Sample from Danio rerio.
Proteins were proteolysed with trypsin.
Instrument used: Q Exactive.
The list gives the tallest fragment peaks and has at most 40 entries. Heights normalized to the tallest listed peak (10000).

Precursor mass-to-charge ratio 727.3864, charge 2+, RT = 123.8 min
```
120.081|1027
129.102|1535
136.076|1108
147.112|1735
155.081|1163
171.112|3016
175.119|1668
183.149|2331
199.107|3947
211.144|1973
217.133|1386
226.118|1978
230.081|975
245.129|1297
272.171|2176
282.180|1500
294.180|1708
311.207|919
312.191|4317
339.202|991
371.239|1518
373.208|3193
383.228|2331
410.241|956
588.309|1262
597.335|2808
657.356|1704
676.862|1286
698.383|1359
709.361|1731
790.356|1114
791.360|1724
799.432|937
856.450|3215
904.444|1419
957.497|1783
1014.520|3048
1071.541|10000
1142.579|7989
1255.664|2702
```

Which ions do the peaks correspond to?
175.119 -> y1; 272.171 -> y2; 371.239 -> y3; 597.335 -> y5; 698.383 -> y6; 799.432 -> y7; 856.450 -> y8; 957.497 -> y9; 1014.520 -> y10; 1071.541 -> y11; 1142.579 -> y12; 1255.664 -> y13; 676.862 -> y14^2; 199.107 -> b2; 312.191 -> b3; 383.228 -> b4; 294.180 -> b3-H2O; 171.112 -> a2; 183.149 -> PL-CO internal; 211.144 -> PL internal; 282.180 -> PLA internal; 339.202 -> PLAG internal

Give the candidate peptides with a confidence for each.
TPLAGGTGTTPEVPR (secure)

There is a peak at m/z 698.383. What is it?
The ion at m/z 698.383 is y6, corresponding to the last 6 residues (TPEVPR), charge 1+.

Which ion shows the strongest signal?
At m/z 1071.541: y11, corresponding to the last 11 residues (GGTGTTPEVPR), charge 1+.